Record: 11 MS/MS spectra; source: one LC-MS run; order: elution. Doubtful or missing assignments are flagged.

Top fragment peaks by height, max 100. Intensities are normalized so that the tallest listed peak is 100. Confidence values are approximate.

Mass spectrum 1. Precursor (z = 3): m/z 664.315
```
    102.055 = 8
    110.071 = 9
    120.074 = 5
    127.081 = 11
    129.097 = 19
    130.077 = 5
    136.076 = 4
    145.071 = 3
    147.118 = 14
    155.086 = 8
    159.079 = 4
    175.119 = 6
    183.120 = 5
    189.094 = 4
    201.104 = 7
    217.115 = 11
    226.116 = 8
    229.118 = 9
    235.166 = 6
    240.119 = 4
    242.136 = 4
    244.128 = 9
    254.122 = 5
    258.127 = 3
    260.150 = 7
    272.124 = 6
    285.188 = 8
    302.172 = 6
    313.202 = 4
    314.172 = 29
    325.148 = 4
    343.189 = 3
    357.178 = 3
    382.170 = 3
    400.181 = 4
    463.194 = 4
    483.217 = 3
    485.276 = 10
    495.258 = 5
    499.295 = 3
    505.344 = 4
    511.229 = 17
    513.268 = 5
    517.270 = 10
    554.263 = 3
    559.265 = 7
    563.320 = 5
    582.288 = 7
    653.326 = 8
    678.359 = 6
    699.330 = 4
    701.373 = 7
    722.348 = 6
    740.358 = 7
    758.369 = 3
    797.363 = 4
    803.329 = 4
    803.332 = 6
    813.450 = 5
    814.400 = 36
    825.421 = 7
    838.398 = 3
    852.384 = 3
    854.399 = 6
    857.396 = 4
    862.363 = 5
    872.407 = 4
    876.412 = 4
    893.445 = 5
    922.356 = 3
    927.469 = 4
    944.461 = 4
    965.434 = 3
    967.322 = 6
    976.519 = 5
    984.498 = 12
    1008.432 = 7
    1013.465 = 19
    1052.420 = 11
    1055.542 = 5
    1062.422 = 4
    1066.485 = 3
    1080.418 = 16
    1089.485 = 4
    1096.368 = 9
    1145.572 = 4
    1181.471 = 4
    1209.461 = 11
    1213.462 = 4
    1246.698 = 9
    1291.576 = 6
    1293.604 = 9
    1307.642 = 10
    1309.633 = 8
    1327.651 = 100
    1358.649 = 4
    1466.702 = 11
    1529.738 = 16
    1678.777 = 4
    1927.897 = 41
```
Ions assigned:
- immonium E, 102.055
- y5, 563.320
- b5, 582.288
- b6, 653.326
- y6, 678.359
- b7-H2O, 722.348
- b7, 740.358
- b8, 854.399
- y8-NH3, 876.412
- y8, 893.445
- b9-NH3, 965.434
Sequences that fit:
  VPQQEASNQDQSDGVM[Oxidation]IK via the M+1 peak (85%)
  none of these (15%)

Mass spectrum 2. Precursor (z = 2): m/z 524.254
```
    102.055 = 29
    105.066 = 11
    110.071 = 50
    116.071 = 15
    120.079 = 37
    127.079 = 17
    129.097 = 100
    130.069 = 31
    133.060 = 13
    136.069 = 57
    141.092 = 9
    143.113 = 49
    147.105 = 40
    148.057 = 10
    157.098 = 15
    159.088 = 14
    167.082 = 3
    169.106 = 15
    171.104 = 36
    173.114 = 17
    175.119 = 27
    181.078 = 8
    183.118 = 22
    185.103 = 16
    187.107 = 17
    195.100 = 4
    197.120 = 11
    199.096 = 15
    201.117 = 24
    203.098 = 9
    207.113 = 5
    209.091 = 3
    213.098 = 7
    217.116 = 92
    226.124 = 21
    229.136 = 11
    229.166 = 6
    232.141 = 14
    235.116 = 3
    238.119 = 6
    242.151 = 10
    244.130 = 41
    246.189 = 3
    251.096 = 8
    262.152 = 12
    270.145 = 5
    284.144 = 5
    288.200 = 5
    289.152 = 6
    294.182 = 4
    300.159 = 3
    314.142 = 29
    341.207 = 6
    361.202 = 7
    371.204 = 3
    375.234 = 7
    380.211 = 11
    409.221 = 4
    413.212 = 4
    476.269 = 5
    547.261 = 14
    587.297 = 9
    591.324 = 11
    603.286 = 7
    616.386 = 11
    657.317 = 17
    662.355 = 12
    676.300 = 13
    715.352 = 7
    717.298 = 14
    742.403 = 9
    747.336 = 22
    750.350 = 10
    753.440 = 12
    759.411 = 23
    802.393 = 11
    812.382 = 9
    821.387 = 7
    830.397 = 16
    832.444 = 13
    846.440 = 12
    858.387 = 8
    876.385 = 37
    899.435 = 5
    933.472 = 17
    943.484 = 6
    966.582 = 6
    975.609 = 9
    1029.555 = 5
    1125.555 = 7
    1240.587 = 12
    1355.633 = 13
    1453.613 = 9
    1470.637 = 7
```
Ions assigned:
- immonium E, 102.055
- y1, 175.119
- y2, 232.141
- b3, 300.159
- y4, 547.261
- y5, 676.300
- y6, 747.336
- y7-H2O, 858.387
- y7, 876.385
Sequences that fit:
  AVEAEWEGR via the M+1 peak (85%)
  none of these (15%)

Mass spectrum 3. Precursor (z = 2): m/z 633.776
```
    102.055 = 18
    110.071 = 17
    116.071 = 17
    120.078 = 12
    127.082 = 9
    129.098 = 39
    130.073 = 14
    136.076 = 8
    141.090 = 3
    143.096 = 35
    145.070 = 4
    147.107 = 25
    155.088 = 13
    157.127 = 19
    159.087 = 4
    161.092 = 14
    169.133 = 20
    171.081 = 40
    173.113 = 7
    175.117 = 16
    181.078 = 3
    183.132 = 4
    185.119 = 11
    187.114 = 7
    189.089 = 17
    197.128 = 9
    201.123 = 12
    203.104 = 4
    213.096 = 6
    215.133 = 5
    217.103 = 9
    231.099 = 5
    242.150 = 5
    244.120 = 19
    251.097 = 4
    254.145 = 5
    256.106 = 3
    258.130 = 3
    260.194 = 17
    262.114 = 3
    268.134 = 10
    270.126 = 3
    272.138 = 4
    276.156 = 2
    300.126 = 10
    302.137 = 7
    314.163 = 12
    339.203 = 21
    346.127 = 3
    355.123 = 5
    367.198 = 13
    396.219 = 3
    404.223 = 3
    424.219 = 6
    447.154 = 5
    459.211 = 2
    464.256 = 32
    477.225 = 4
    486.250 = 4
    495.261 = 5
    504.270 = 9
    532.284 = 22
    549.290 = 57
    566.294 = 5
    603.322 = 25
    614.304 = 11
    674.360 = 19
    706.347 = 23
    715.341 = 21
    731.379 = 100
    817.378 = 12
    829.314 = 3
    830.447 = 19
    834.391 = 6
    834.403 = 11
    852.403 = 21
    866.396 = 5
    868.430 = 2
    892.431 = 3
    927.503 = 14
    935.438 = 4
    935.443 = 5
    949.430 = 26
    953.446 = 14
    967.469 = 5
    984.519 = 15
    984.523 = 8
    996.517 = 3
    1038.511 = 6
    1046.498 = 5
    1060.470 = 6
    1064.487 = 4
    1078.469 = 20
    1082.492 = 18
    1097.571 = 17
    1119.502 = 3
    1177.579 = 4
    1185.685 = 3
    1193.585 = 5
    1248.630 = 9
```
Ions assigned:
- immonium E, 102.055
- a2, 161.092
- b2, 189.089
- y2, 260.194
- y4-H2O, 486.250
- y4, 504.270
- y6, 706.347
- y7-NH3, 817.378
- y7, 834.403
- y8, 949.430
- y9-H2O, 1060.470
- y9, 1078.469
Sequences that fit:
  STEDQAMEDIK (85%)
  none of these (15%)
Cleavage: one end was not made by the enzyme

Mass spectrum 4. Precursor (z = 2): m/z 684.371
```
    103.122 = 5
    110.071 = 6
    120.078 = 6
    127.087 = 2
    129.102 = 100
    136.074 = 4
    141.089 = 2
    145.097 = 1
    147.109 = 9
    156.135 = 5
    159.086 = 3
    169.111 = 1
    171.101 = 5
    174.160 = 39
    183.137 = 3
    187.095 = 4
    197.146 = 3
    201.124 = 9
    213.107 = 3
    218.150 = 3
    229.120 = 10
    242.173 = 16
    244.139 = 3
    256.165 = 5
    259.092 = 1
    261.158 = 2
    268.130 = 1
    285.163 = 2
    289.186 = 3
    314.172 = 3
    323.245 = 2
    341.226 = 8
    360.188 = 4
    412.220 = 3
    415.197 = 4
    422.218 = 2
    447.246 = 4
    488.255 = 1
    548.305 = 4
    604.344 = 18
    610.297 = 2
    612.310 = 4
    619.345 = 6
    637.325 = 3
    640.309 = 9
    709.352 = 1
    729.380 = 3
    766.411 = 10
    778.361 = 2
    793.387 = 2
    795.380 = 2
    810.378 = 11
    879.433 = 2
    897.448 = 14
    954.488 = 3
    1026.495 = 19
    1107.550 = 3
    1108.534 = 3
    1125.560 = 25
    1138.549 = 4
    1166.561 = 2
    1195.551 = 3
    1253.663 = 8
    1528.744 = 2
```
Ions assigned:
- immonium F, 120.078
- y1-H2O, 129.102
- y2-NH3, 201.124
- y2, 218.150
- y3, 289.186
- b3-H2O, 323.245
- internal-KVEM, 488.255
- y6, 548.305
- y7, 619.345
- y8, 766.411
- y9-H2O, 879.433
- y9, 897.448
- y10, 1026.495
- y11-H2O, 1107.550
- y11-NH3, 1108.534
- y11, 1125.560
- y12, 1253.663
Sequences that fit:
  LKVEMFATSAAAK via the M+1 peak (99%)

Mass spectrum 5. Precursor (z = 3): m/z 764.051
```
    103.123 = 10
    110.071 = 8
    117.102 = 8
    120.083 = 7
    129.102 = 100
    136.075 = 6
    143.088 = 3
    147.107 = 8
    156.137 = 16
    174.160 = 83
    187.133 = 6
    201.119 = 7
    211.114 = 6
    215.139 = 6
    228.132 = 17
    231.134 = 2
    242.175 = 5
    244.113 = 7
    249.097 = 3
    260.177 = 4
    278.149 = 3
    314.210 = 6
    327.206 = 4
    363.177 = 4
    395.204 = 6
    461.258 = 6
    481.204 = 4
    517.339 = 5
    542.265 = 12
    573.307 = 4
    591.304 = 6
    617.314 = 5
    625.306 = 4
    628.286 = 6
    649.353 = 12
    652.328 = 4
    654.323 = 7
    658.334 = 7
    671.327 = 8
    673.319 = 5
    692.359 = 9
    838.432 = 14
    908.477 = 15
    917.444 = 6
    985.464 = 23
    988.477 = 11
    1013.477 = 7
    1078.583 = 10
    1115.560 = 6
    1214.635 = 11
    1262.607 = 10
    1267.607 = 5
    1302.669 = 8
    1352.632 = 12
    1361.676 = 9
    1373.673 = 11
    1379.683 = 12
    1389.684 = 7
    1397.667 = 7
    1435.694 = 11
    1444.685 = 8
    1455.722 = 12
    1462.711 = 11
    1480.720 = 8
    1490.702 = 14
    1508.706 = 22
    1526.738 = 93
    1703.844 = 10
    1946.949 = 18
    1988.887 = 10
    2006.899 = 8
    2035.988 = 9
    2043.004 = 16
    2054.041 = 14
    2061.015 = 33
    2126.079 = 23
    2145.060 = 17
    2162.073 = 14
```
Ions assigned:
- immonium H, 110.071
- immonium Y, 136.075
- b2, 228.132
- y5, 591.304
- y8, 908.477
- y10, 1078.583
- y12, 1302.669
- y15, 1703.844
- y18-H2O, 2043.004
- y18, 2061.015
Sequences that fit:
  VQLN[Deamidated]EYTHSHGIGFISVETR via the M+2 peak (40%)
  VQLNEYTHSHGIGFISVETR via the M+3 peak (5%)
  none of these (55%)
Deamidation and a 13C precursor both add about 1 Da.

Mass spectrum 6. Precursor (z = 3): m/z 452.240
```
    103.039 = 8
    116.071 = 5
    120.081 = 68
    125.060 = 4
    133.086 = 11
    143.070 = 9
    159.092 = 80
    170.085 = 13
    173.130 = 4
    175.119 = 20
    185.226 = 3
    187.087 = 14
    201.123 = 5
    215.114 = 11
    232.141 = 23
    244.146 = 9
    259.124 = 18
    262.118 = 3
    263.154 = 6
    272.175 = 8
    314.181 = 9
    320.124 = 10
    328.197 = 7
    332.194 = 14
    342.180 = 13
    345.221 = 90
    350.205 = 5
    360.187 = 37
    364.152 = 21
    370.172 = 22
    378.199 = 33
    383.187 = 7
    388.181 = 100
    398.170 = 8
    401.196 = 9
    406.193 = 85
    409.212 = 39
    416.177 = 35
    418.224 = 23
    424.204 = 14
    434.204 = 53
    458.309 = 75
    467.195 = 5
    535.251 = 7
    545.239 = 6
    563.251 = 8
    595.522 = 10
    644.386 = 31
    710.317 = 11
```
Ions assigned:
- immonium F, 120.081
- immonium W, 159.092
- y1, 175.119
- y2-NH3, 215.114
- y2, 232.141
- y5-NH3^2, 314.181
- internal-DGF, 320.124
- y3-NH3, 328.197
- y3, 345.221
- a4, 388.181
- b4-H2O, 398.170
- b4, 416.177
- y4, 458.309
- internal-DGFF, 467.195
- a5, 535.251
- b5-H2O, 545.239
- b5, 563.251
- y5, 644.386
- b6, 710.317
Sequences that fit:
  DKDGFFWILGR via the M+1 peak (99%)

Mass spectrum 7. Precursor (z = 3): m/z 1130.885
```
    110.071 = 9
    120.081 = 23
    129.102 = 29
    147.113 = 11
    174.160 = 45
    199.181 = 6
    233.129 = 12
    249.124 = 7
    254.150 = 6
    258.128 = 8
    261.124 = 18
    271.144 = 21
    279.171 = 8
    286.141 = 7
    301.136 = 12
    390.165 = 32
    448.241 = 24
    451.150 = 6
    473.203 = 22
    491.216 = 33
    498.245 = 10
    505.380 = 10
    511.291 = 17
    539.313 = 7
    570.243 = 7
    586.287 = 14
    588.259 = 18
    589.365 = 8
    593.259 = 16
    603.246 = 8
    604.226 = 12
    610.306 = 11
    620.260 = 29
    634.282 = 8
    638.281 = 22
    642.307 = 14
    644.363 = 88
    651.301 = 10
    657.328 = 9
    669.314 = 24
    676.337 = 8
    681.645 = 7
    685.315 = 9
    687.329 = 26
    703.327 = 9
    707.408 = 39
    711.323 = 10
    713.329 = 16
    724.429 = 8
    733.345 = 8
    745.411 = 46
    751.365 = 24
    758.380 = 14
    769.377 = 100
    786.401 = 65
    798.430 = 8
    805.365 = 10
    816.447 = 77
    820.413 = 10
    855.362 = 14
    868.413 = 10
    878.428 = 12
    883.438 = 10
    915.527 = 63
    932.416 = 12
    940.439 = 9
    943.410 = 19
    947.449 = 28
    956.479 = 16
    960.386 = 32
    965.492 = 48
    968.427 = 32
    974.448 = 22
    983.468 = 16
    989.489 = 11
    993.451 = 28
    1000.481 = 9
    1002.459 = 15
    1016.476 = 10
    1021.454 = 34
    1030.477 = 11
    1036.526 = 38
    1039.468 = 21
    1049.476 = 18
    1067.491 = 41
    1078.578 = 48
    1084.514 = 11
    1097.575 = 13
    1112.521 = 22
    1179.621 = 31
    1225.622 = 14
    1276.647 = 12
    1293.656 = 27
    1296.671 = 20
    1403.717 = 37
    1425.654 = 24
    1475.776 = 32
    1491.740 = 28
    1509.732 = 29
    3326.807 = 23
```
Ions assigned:
- y1-H2O, 129.102
- y1, 147.113
- internal-DGI, 286.141
- y4, 448.241
- b4, 451.150
- b6-H2O, 603.246
- y6, 644.363
- y7, 745.411
- y8-H2O, 798.430
- y8, 816.447
- b8, 855.362
- y9, 915.527
- a9, 940.439
- b9, 968.427
- b10-H2O, 1049.476
- b10, 1067.491
- y10, 1078.578
- y11, 1179.621
- y12-NH3, 1276.647
- y12, 1293.656
- y14-H2O, 1491.740
- y14, 1509.732
Sequences that fit:
  YGDDGIYALVDEGGAISAISENTYVATPVTAEK via the M+1 peak (90%)

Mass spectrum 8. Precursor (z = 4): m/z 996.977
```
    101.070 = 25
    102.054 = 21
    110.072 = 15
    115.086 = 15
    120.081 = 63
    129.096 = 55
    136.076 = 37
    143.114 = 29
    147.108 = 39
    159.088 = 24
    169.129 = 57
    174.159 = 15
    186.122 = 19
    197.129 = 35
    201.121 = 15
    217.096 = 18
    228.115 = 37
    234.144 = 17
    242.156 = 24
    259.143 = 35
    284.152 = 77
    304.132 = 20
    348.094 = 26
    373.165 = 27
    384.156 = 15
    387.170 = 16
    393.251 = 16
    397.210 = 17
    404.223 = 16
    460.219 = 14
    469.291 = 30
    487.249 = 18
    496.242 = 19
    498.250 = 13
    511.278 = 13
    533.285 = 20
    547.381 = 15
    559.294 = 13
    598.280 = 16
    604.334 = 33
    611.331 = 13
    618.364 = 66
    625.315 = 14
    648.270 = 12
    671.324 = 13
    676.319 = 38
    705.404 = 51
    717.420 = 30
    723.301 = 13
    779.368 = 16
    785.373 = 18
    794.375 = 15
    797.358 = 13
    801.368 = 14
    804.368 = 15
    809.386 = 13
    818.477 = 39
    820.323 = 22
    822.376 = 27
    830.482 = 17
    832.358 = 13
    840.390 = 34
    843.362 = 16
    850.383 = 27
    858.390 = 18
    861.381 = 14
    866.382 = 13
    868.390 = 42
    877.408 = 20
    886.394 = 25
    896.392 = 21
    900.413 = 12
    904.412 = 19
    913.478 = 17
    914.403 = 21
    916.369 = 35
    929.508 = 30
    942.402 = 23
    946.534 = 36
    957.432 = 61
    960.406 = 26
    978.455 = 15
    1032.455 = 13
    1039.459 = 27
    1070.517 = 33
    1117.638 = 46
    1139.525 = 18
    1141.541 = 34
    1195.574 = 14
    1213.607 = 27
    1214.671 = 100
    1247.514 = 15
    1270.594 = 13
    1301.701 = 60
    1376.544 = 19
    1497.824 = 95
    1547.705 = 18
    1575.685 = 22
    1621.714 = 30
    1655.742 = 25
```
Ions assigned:
- a1, 101.070
- immonium F, 120.081
- immonium Y, 136.076
- b3-NH3, 387.170
- b5-H2O, 648.270
- y12-NH3^2, 676.319
- b6, 723.301
- y6, 785.373
- y7, 900.413
- y8, 957.432
- y9, 1070.517
- y21-H2O^2, 1139.525
- y10, 1141.541
- b11-H2O, 1195.574
- b12, 1270.594
Sequences that fit:
  QFQFDGPPPQAGAIYANGWSITPDGNLAIGDNDVFYK via the M+1 peak (35%)
  QFQFDGPPPQAGAIYAN[Deamidated]GWSITPDGNLAIGDNDVFYK (20%)
  none of these (45%)
Deamidation and a 13C precursor both add about 1 Da.

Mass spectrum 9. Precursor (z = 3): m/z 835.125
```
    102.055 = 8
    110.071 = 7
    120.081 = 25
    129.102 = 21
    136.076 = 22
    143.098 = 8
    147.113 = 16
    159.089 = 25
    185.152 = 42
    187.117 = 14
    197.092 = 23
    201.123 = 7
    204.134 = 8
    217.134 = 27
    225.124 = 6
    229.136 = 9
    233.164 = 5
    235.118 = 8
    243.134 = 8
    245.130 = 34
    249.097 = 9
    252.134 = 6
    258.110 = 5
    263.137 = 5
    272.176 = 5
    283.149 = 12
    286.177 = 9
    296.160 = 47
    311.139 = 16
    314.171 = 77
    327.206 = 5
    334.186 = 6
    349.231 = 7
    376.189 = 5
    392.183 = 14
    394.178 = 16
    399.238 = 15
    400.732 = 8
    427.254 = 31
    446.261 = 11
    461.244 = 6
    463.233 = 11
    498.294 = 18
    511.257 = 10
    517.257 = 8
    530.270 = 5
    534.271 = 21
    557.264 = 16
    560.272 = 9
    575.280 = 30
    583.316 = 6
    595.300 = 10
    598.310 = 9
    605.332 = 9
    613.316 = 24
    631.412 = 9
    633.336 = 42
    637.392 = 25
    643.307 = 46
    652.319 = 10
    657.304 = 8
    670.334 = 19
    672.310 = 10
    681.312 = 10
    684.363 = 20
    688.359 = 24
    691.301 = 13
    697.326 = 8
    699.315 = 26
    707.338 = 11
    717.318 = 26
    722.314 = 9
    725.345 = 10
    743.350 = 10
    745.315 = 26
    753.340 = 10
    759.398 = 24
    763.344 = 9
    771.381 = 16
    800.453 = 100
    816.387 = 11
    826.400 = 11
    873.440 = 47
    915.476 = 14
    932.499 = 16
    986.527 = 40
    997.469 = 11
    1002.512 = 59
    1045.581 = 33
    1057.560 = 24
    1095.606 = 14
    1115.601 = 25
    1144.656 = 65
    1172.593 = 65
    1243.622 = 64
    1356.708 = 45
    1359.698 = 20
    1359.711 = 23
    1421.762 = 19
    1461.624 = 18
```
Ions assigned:
- immonium E, 102.055
- immonium H, 110.071
- immonium F, 120.081
- y1-H2O, 129.102
- y1, 147.113
- immonium W, 159.089
- y2, 204.134
- internal-PHV, 334.186
- b3, 399.238
- y8^2, 400.732
- y4, 446.261
- internal-PHVE, 463.233
- internal-PHVEA, 534.271
- internal-PFISD, 560.272
- internal-PHVEAV, 633.336
- y8, 800.453
- y9, 915.476
- y10, 1002.512
- b9, 1045.581
- y11, 1115.601
- b10, 1144.656
- y13, 1359.711
Sequences that fit:
  VIWIPHVEAVPFISDPSGILEGK (90%)
Cleavage: one end was not made by the enzyme

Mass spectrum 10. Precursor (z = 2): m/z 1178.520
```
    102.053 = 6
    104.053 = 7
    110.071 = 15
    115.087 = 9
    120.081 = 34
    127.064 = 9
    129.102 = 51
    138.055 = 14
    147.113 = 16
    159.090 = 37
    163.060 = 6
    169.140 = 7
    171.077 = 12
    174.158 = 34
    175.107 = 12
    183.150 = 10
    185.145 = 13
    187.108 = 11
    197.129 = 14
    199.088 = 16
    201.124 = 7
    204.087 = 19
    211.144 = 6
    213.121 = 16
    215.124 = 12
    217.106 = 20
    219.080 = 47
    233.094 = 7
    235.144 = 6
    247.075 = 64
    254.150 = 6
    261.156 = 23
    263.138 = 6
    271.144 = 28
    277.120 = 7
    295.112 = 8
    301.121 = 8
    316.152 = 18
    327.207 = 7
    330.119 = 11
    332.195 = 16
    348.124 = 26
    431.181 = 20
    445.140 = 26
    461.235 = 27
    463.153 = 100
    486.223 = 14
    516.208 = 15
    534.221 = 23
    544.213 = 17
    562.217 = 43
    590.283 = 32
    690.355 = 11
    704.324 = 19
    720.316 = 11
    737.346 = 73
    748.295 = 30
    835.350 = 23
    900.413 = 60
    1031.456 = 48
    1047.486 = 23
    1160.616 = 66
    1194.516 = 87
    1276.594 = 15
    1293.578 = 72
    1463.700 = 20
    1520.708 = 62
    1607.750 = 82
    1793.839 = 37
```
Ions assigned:
- immonium M, 104.053
- immonium F, 120.081
- y1-H2O, 129.102
- y1, 147.113
- immonium W, 159.090
- a2, 219.080
- internal-MT, 233.094
- internal-VY-CO, 235.144
- b2, 247.075
- y2, 261.156
- internal-VY, 263.138
- internal-FE, 277.120
- internal-YM, 295.112
- internal-TDV, 316.152
- internal-GGIV, 327.207
- y3, 332.195
- b3, 348.124
- b4-H2O, 445.140
- y4, 461.235
- b4, 463.153
- a5, 534.221
- b5-H2O, 544.213
- b5, 562.217
- y5, 590.283
- y6-NH3, 720.316
- y6, 737.346
- b6, 748.295
- y7, 900.413
- y8, 1031.456
- y9, 1194.516
- y10, 1293.578
- y12, 1463.700
- y13, 1520.708
- y14, 1607.750
- y15, 1793.839
Sequences that fit:
  DMTDVWSGGIVYMYFEEANK via the M+1 peak (99%)

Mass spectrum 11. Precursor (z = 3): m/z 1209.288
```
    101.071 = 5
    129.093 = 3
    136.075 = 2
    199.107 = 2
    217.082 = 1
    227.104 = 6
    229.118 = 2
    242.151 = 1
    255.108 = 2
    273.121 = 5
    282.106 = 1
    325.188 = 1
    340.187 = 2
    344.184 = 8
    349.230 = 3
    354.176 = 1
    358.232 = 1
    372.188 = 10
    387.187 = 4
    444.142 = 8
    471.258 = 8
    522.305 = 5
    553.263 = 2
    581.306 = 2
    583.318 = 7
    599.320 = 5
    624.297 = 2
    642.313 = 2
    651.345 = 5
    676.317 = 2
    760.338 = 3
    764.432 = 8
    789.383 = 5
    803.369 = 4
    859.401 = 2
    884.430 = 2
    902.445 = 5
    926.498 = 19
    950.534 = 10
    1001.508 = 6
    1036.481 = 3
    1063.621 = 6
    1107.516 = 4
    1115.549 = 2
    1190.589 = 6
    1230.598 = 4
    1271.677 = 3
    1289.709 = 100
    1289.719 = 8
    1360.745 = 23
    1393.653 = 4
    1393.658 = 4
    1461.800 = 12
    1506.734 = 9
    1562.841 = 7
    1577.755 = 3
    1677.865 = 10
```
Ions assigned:
- immonium Q, 101.071
- immonium Y, 136.075
- internal-PE-CO, 199.107
- internal-DT, 217.082
- internal-PE, 227.104
- internal-LD, 229.118
- b3-H2O, 255.108
- b3, 273.121
- internal-PEL, 340.187
- b4-H2O, 354.176
- b4, 372.188
- internal-TGLD, 387.187
- b5, 471.258
- y4, 522.305
- b7-H2O, 581.306
- b7, 599.320
- y5, 651.345
- y6, 764.432
- b9, 803.369
- b10-H2O, 884.430
- b10, 902.445
- y8, 950.534
- b11, 1001.508
- y9, 1063.621
- b12, 1115.549
- b13, 1230.598
- y11-H2O, 1271.677
- y11, 1289.709
- y12, 1360.745
- b14, 1393.653
- y13, 1461.800
- b15, 1506.734
- y14, 1562.841
- b16, 1577.755
- y15, 1677.865
Sequences that fit:
  GSQVVGAGM[Oxidation]VVNDYLAVTGLDTTAPELSVIESIFR via the M+1 peak (99%)

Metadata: Digest: trypsin.